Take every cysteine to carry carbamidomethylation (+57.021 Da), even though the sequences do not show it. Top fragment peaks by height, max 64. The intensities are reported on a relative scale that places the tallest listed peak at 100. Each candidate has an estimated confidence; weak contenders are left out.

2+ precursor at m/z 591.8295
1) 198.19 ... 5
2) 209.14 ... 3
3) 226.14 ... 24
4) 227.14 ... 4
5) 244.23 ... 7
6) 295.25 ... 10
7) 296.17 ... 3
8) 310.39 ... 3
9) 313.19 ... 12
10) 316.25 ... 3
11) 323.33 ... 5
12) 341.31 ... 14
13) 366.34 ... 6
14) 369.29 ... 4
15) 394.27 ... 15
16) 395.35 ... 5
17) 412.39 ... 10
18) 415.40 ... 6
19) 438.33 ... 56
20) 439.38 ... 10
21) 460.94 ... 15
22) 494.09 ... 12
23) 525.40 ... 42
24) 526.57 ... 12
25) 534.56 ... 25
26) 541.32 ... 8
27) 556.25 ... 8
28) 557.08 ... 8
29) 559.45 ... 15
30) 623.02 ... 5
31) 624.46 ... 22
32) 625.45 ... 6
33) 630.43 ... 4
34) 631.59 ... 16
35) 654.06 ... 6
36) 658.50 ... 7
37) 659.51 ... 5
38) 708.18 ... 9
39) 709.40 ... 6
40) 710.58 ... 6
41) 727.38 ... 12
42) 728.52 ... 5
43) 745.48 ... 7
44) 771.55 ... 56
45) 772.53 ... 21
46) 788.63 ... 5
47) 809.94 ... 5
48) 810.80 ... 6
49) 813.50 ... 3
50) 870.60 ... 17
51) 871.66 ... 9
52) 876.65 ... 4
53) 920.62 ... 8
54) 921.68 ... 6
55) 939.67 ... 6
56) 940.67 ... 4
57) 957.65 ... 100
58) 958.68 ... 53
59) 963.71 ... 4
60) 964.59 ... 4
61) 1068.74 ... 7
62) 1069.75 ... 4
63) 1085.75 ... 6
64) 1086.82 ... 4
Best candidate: PQSVFVSPPPK
Certainty: 0.99
Alternative assignments: none
Monoisotopic mass: 1181.6445 Da; Precursor error: -0.0 ppm; Protein's organism: Homo sapiens; Observed mass: 1181.644 Da
Interpreted peaks:
198.19 → a2+
209.14 → b2-NH3+
226.14 → b2+
244.23 → y2+
295.25 → b3-H2O+
313.19 → b3+
323.33 → y3-H2O+
341.31 → y3+
394.27 → b4-H2O+
412.39 → b4+
438.33 → y4+
439.38 → y4+ 13C
525.40 → y5+
526.57 → y5+ 13C
534.56 → y10-H2O++
541.32 → b5-H2O+
559.45 → b5+
624.46 → y6+
625.45 → y6+ 13C
630.43 → a6+
658.50 → b6+
727.38 → b7-H2O+
745.48 → b7+
771.55 → y7+
772.53 → y7+ 13C
870.60 → y8+
871.66 → y8+ 13C
957.65 → y9+
958.68 → y9+ 13C
1068.74 → y10-NH3+
1069.75 → y10-NH3+ 13C
1085.75 → y10+
1086.82 → y10+ 13C

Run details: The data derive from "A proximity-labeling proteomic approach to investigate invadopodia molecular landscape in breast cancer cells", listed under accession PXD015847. The sample material stems from Homo sapiens. Recorded for this sample: strain: MDA-MB-231; material: cells; extract: avidin pulldown of biotinylated proteins. The proteins were cleaved with trypsin. The experiment used LTQ Orbitrap Velos as its mass spectrometer. The fragment scans are low resolution (about ±0.5 m/z).